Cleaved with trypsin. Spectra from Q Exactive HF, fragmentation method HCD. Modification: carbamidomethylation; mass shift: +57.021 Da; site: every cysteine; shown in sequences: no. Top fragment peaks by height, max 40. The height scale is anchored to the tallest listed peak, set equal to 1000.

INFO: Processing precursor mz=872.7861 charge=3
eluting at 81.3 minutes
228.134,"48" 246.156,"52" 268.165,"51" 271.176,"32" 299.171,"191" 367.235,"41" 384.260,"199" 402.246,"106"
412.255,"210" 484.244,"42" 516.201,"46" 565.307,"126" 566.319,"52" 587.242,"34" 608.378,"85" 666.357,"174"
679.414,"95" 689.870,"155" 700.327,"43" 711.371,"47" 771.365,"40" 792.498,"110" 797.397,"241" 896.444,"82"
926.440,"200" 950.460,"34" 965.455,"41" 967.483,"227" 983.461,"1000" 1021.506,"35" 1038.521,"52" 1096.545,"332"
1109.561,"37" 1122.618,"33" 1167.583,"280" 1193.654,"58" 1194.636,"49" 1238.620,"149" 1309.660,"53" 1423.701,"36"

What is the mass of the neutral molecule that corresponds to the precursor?
Mass (neutral) 2615.336 Da, computed as (m/z − 1.00728) × 3.

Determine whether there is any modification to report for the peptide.
None.

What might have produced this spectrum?
ALGGLPVALTNDANAAALGEMTYGVAR
Confidence: 0.99
Next best: nothing close

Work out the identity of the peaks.
internal LGG = 228.134, y2 = 246.156, internal GLP = 268.165, a4 = 271.176, b4 = 299.171, internal GLPV = 367.235, a5 = 384.260, y4 = 402.246, b5 = 412.255, y5 = 565.307, b7 = 608.378, y6 = 666.357, b8 = 679.414, b9 = 792.498, y7 = 797.397, y8 = 926.440, y9-H2O = 965.455, y9 = 983.461, y10 = 1096.545, b12 = 1122.618, y11 = 1167.583, b13 = 1193.654, y12 = 1238.620, y13 = 1309.660, y14 = 1423.701

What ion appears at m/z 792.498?
m/z: 792.498 | Ion: b9 | Description: the first 9 residues (ALGGLPVAL), charge 1+

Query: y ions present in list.
y2, y4, y5, y6, y7, y8, y9, y10, y11, y12, y13 and y14.